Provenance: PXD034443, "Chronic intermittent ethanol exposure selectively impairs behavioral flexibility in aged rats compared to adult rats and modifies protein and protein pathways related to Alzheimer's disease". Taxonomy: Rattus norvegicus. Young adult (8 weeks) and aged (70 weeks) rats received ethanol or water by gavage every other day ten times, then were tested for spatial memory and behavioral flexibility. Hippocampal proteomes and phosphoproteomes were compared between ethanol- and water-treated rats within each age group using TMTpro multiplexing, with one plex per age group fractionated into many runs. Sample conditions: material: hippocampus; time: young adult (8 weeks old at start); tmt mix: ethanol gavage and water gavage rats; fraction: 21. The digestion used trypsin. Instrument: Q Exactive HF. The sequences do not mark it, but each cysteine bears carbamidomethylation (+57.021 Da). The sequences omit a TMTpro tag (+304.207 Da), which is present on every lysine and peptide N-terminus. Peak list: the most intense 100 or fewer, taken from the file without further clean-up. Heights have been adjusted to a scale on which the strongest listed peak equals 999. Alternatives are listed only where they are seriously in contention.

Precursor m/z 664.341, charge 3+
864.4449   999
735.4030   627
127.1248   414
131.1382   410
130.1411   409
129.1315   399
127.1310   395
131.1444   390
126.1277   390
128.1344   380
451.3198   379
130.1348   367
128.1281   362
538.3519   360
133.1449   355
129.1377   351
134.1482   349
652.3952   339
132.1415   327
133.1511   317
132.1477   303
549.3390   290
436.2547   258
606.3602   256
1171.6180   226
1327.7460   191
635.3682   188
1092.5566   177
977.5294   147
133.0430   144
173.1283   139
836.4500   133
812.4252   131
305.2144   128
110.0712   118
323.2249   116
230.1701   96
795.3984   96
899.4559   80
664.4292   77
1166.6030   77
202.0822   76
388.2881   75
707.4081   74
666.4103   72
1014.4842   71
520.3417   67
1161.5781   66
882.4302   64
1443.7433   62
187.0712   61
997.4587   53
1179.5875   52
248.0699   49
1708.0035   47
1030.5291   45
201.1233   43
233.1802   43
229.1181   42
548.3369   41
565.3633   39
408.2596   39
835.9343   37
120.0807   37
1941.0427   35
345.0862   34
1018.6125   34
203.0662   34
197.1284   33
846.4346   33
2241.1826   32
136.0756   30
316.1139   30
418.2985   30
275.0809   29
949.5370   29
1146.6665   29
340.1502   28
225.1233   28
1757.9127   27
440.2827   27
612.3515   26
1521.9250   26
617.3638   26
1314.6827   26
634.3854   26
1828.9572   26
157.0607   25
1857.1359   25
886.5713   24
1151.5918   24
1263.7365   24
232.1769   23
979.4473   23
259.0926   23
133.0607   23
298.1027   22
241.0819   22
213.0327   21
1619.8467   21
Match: MLGEELDSCNSK [99%]
Modified residues: only the fixed ones | Molecular formula: C70[13C]14H141N17[15N]4O29S2 | Backbone bonds with an ion: 11 of 11 | Measured neutral mass: 1990.001 Da
Fragment annotation: y1 (451.3198), y2 (538.3519), y3 (652.3952), y4 (812.4252), y5 (899.4559), y6 (1014.4842), b1 (436.2547), b2 (549.3390), b3 (606.3602), b4 (735.4030), b5 (864.4449), b6 (977.5294), b7 (1092.5566), b8 (1179.5875), y2-H2O (520.3417), y3-H2O (634.3854), y3-NH3 (635.3682), y4-NH3 (795.3984), y5-NH3 (882.4302), y6-NH3 (997.4587), b5-H2O (846.4346), b8-H2O (1161.5781), a1 (408.2596), a4 (707.4081), a5 (836.4500), a6 (949.5370), a8 (1151.5918), int GE (187.0712), int LD-CO (201.1233), int NS (202.0822), int DS (203.0662), int LD (229.1181), int EE-H2O (241.0819), int SC (248.0699), int EE (259.0926), int CN (275.0809), int GEE-H2O (298.1027), int GEE (316.1139), imm(C(cam)) (133.0430), cleaved tag (305.2144), tag reporter (126.1277), tag reporter (127.1248), tag reporter (127.1310), tag reporter (128.1281), tag reporter (128.1344), tag reporter (129.1315), tag reporter (129.1377), tag reporter (130.1348), tag reporter (130.1411), tag reporter (131.1382), tag reporter (131.1444), tag reporter (132.1415), tag reporter (132.1477), tag reporter (133.1449), tag reporter (133.1511), tag reporter (134.1482)